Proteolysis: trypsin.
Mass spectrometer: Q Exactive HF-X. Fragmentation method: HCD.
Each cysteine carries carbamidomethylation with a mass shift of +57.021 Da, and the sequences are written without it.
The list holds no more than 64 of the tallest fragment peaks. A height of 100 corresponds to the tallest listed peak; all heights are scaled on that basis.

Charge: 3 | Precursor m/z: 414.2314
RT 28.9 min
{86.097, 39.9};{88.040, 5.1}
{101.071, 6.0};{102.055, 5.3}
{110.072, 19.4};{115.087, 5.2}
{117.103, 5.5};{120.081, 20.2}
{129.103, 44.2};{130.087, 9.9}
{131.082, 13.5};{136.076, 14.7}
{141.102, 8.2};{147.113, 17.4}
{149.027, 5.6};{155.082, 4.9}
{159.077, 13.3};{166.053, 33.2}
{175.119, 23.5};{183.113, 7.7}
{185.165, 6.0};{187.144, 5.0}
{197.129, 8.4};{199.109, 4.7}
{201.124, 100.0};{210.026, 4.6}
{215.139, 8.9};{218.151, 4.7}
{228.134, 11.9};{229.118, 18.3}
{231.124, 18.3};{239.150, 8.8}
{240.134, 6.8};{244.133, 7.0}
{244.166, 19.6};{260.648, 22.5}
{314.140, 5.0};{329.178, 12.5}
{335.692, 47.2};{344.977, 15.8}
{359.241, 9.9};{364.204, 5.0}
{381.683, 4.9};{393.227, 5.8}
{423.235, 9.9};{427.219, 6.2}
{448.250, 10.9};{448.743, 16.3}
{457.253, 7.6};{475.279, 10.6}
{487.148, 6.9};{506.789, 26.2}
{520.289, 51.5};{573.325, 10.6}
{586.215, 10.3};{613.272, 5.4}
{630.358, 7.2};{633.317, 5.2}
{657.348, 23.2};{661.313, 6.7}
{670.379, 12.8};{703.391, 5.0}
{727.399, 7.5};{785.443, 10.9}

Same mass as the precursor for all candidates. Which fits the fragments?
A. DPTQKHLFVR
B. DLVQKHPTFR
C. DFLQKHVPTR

B

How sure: secure, 99%
Fragment assignments:
175.119 y1
423.235 y3
520.289 y4
260.648 y4(2+)
657.348 y5
329.178 y5(2+)
785.443 y6
393.227 y6(2+)
457.253 y7(2+)
506.789 y8(2+)
229.118 b2
448.250 y7-H2O(2+)
448.743 y7-NH3(2+)
703.391 b6-H2O
88.040 a1
201.124 a2
199.109 internal PT
228.134 internal VQ
86.097 imm L/I
101.071 imm Q
110.072 imm H
120.081 imm F